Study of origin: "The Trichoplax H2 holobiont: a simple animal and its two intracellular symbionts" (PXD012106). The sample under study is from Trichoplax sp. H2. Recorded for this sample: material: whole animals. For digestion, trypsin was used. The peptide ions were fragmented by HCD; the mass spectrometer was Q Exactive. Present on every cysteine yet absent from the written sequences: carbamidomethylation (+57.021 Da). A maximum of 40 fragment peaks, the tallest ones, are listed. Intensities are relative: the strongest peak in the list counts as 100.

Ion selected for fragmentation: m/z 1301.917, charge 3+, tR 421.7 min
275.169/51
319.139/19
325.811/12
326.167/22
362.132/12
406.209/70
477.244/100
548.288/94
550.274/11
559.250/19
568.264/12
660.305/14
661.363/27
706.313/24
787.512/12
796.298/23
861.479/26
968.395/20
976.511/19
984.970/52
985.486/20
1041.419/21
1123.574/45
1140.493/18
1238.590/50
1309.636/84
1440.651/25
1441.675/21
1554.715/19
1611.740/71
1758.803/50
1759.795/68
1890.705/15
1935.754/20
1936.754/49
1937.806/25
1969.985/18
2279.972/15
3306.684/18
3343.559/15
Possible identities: {"SPMKDFGYDVSDYTDVDPIFGNMADFDSLLAAMQK": "99%"}
Monoisotopic mass: 3902.7365 Da | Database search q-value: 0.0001 | Protein: Glycosyl hydrolase family 13 catalytic domain-containing protein (TRIADDRAFT_1842, B3RKN8) | Position in protein: 61-95 | Residues the ladder does not order: S1-D5, G7-D9, S11-D17, P18-I19, N22-M23, S28-L29, Q34-K35
Peak assignments: 275.169 -> y2 | 406.209 -> y3 | 477.244 -> y4 | 548.288 -> y5 | 661.363 -> y6 | 861.479 -> y8 | 976.511 -> y9 | 1123.574 -> y10 | 1238.590 -> y11 | 1309.636 -> y12 | 1554.715 -> y14 | 1611.740 -> y15 | 1758.803 -> y16 | 984.970 -> y18^2 | 559.250 -> b5 | 706.313 -> b6 | 1041.419 -> b9 | 1140.493 -> b10 | 968.395 -> b17^2 | 319.139 -> internal-FGN | 326.167 -> internal-DPI | 1759.795 -> y16 isotope